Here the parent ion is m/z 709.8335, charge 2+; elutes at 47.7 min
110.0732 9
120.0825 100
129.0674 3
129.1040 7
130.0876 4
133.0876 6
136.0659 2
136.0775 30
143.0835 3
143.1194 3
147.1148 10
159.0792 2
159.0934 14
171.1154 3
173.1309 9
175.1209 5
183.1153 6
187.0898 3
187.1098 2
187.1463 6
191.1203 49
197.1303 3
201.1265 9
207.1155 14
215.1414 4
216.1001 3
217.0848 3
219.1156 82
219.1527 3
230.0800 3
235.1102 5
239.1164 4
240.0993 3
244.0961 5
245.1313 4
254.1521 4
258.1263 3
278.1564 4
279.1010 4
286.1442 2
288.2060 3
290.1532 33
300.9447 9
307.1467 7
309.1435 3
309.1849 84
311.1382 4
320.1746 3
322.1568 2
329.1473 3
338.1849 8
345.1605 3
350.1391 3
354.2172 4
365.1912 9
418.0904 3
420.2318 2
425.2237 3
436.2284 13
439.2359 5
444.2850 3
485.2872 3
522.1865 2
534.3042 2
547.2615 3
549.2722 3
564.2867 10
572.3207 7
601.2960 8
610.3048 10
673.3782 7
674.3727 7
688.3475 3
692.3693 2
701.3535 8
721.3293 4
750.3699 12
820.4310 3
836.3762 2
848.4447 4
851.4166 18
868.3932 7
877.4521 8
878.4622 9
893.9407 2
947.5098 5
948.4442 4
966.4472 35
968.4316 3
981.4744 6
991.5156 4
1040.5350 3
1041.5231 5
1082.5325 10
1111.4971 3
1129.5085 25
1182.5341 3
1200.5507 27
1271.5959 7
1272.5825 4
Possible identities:
1) FAAYDTWQASMK	0.99
Modified residues: none
Elemental formula: C65H91N15O19S
Theoretical neutral mass: 1417.6336 Da
Mass error: +13.2 ppm
Intensity explained: 57%
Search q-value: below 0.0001
Peak annotations: 147.1148 = y1, 278.1564 = y2, 365.1912 = y3, 436.2284 = y4, 564.2867 = y5, 750.3699 = y6, 851.4166 = y7, 966.4472 = y8, 1129.5085 = y9, 1200.5507 = y10, 1271.5959 = y11, 219.1156 = b2, 290.1532 = b3, 129.1040 = y1-H2O, 130.0876 = y1-NH3, 547.2615 = y5-NH3, 948.4442 = y8-H2O, 1111.4971 = y9-H2O, 1182.5341 = y10-H2O, 191.1203 = a2, 143.0835 = internal AA, 159.0792 = internal AS, 207.1155 = internal AY-CO, 217.0848 = internal DT, 235.1102 = internal AY, 279.1010 = internal YD, 350.1391 = internal AYD, 120.0825 = imm F, 136.0775 = imm Y, 159.0934 = imm W

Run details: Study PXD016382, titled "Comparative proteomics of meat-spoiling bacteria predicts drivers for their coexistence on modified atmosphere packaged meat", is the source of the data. Cleaved with trypsin. Which instrument and fragmentation? Q Exactive HF-X and HCD.